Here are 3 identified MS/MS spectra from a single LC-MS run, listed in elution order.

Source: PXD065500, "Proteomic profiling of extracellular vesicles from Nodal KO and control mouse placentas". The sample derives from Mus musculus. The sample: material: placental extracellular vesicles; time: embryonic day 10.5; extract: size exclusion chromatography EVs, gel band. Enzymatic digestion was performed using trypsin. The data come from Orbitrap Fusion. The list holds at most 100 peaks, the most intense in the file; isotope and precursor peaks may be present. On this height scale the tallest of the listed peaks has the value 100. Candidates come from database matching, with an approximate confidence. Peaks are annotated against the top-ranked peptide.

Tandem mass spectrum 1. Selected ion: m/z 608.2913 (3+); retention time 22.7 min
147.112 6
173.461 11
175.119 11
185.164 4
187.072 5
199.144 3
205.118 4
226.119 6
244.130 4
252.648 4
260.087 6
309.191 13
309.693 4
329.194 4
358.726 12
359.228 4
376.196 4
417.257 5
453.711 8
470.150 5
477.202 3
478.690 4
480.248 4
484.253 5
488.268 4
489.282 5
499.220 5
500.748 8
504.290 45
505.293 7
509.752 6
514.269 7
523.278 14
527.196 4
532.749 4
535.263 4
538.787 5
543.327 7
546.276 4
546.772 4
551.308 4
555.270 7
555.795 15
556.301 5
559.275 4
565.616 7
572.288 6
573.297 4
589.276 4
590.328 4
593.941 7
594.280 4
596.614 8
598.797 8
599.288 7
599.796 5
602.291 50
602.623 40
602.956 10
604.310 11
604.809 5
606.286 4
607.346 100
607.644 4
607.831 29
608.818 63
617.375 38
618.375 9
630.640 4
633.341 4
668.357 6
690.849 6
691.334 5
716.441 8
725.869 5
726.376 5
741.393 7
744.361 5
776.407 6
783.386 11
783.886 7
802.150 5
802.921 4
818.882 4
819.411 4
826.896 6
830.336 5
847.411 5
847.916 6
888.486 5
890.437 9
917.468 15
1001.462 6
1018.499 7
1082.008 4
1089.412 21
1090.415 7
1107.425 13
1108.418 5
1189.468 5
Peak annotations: prec-H2O+++ = 602.291; y4 = 504.290; prec-H2O+++ isotope = 602.623; y5 = 617.375; b11-H2O = 1089.412; y5++ = 309.191; b11 = 1107.425; y6++ = 358.726; y14++ = 783.386; y11++ = 604.310; prec-H2O+++ 2nd isotope = 602.956; y5 isotope = 618.375; y6 = 716.441; b11-H2O isotope = 1090.415; y4 isotope = 505.293; y14++ isotope = 783.886; y16++ isotope = 847.916; y12++ = 668.357; int. SGD = 260.087; y1 = 147.112; b2 = 187.072; b8-H2O = 830.336; y16++ = 847.411; y8 = 888.486; b12-NH3 = 1189.468; b5-H2O = 470.150; y13++ isotope = 726.376; y10++ = 538.787; y11++ isotope = 604.809; y13++ = 725.869; y3 = 417.257; b11 isotope = 1108.418; int. DK = 244.130; y6++ isotope = 359.228; y5++ isotope = 309.693; y9++ = 488.268; y15+++ = 546.276; y4++ = 252.648
Putative IDs:
1) EGADDKMTSGDVLSNRK (prob. 99%)
Chemical formula: C72H123N23O30S
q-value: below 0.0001

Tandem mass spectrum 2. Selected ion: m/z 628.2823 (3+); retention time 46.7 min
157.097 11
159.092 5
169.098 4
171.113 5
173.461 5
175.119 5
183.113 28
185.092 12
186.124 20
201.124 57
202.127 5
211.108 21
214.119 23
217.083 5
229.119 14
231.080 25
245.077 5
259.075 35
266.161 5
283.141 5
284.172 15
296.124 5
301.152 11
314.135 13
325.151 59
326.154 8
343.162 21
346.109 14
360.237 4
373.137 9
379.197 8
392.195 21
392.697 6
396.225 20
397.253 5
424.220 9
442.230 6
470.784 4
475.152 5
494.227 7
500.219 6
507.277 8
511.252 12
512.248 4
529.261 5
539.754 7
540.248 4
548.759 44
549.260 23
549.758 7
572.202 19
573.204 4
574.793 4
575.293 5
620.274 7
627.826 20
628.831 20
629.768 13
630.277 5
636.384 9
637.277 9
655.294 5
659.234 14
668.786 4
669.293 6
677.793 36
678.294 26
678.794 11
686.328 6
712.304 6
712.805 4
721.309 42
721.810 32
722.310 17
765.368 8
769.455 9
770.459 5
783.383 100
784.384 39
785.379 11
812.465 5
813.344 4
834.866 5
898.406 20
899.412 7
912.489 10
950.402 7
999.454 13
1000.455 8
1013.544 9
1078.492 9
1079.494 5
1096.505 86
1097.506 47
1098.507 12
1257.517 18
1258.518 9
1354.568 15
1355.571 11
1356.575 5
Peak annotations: y6 = 783.383; y9 = 1096.505; b3-H2O = 325.151; a2 = 201.124; y9 isotope = 1097.506; y9++ = 548.759; y12++ = 721.309; y6 isotope = 784.384; y11++ = 677.793; int. PC[+58.0055] = 259.075; y12++ isotope = 721.810; y11++ isotope = 678.294; int. PC[+58.0055]-CO = 231.080; y9++ isotope = 549.260; int. VN = 214.119; b2-H2O = 211.108; b3 = 343.162; y6++ = 392.195; y7 = 898.406; int. VN-CO = 186.124; int. PC[+58.0055]PTD = 572.202; y10 = 1257.517; y12++ 2nd isotope = 722.310; y11 = 1354.568; y2 = 284.172; b2 = 229.119; int. SPC[+58.0055] = 346.109; int. PTD = 314.135; y8 = 999.454; y9 2nd isotope = 1098.507; b5-H2O = 511.252; int. SP = 185.092; y11++ 2nd isotope = 678.794; y11 isotope = 1355.571; y6 2nd isotope = 785.379; int. NVS = 301.152; int. SP-CO = 157.097; y9-H2O = 1078.492; int. PC[+58.0055]QLH = 637.277; b4-H2O = 424.220; y10 isotope = 1258.518; y8 isotope = 1000.455; b3-H2O isotope = 326.154; y7 isotope = 899.412; y9++ 2nd isotope = 549.758; y9-H2O++ = 539.754; y6++ isotope = 392.697; y5 = 686.328; int. PC[+58.0055]QL = 500.219; y5-NH3 = 669.293; y12-H2O++ = 712.304; b4 = 442.230; int. TD = 217.083; int. C[+58.0055]PTD = 475.152; y2-H2O = 266.161; int. NVS-H2O = 283.141; a2 isotope = 202.127; y9-H2O isotope = 1079.494; int. PTD-H2O = 296.124; b5 = 529.261; y3 = 397.253; y11 2nd isotope = 1356.575; y12-H2O++ isotope = 712.805; y11-H2O++ = 668.786; y9-NH3++ = 540.248; b5-H2O isotope = 512.248; int. PC[+58.0055]PTD isotope = 573.204
Putative IDs:
1) EVNVSPC[+58.0055]PTDPC[+58.0055]QLHK (prob. 90%)

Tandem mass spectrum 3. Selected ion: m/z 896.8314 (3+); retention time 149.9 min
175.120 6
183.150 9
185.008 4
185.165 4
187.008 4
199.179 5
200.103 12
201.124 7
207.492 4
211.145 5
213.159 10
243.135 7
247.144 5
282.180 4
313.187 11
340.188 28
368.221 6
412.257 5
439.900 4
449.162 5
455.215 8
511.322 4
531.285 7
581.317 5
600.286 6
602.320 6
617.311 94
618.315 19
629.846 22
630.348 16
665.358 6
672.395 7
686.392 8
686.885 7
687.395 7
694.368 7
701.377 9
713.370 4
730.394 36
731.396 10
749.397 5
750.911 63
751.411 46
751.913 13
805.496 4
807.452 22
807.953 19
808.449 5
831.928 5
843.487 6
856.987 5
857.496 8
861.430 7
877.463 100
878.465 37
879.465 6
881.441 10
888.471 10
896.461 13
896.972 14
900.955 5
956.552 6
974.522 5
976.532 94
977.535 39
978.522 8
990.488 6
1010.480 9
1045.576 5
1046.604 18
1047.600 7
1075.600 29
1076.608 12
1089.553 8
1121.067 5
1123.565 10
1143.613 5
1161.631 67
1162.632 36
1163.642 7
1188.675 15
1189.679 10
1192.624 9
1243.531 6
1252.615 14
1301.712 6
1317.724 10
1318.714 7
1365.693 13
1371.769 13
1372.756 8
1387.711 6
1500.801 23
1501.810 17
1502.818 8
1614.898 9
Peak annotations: y7 = 877.463; y5 = 617.311; y8 = 976.532; b11 = 1161.631; b14++ = 750.911; b14++ isotope = 751.411; y8 isotope = 977.535; y7 isotope = 878.465; y6 = 730.394; b11 isotope = 1162.632; y9 = 1075.600; int. PIE = 340.188; b14 = 1500.801; b15++ = 807.452; b12++ = 629.846; b15++ isotope = 807.953; y5 isotope = 618.315; b10 = 1046.604; b14 isotope = 1501.810; b12++ isotope = 630.348; y10 = 1188.675; b14++ 2nd isotope = 751.913; b13 = 1371.769; y9 isotope = 1076.608; b2 = 200.103; b3 = 313.187; y10 isotope = 1189.679; y6 isotope = 731.396; int. LV = 213.159; y11 = 1317.724; int. PI-CO = 183.150; int. DPIE = 455.215; b13++ = 686.392; b16++ isotope = 857.496; y8 2nd isotope = 978.522; b13 isotope = 1372.756; b14 2nd isotope = 1502.818; b11 2nd isotope = 1163.642; b13++ isotope = 686.885; b13++ 2nd isotope = 687.395; b10 isotope = 1047.600; y11 isotope = 1318.714; int. IE = 243.135; y5-NH3 = 600.286; y1 = 175.120; y7 2nd isotope = 879.465; b11-H2O = 1143.613; b4 = 412.257; b11++ = 581.317; b16++ = 856.987; int. PI = 211.145; int. VF = 247.144; b15++ 2nd isotope = 808.449; y6-NH3 = 713.370; int. LV-CO = 185.165; b5 = 511.322; int. LPA = 282.180
Putative IDs:
1) AQLVVIAHDVDPIELVVFLPALC[+58.0055]R (prob. 90%)